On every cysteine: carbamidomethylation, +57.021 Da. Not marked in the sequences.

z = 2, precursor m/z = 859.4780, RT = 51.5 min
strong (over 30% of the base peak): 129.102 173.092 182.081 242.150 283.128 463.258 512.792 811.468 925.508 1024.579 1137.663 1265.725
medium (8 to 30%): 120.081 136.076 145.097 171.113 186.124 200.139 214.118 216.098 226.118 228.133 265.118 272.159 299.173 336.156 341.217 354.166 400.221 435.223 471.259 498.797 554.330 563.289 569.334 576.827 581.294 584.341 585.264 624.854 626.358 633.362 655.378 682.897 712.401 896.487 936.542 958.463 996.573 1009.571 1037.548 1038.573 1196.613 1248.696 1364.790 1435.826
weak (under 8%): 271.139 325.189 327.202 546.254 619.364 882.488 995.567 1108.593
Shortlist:
1. KLGGDLAGVNVIQVATY: confident
Precursor mass error: +0.2 ppm
Explained intensity: 77%
From protein: RCC1-like G exchanging factor-like protein (RCC1L, Q96I51)
Residues: 275-291
Protein's organism: Homo sapiens
Measured neutral mass: 1716.941 Da
Termini: one end was not made by the enzyme
Stretches of unproven order: K1-D5
Fragment ions: 1024.579 b(11)+; 512.792 b(11)++; 1137.663 b(12)+; 283.128 y(2)+; 1265.725 b(13)+; 925.508 b(10)+; 811.468 b(9)+; 242.150 IQ internal; 182.081 y(1)+; 463.258 b(10)++; 173.092 AT internal; 336.156 y(3)-H2O+; 655.378 b(7)+; 682.897 b(14)++; 1364.790 b(14)+; 341.217 VIQ internal; 228.133 QV internal; 633.362 b(13)++; 136.076 immonium Y; 569.334 b(12)++; 299.173 QVA internal; 435.223 y(4)-H2O+; 265.118 y(2)-H2O+; 200.139 QV-CO internal; 584.341 b(6)+; 712.401 b(8)+; 272.159 VAT internal; 171.113 LG internal; 1435.826 b(15)+; 145.097 AT-CO internal; 581.294 y(5)+; 186.124 VN-CO internal; 354.166 y(3)+; 624.854 b(13)-NH3++; 471.259 b(5)+; 214.118 VN internal; 400.221 QVAT internal; 1248.696 b(13)-NH3+; 327.202 NVI internal; 271.139 GVN internal

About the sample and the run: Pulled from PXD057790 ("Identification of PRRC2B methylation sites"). The sample comes from Homo sapiens. The sample: strain: HEK 293T; extract: chymotrypsin digest. The sample was digested using chymotrypsin. Spectra were recorded on Q Exactive using HCD fragmentation.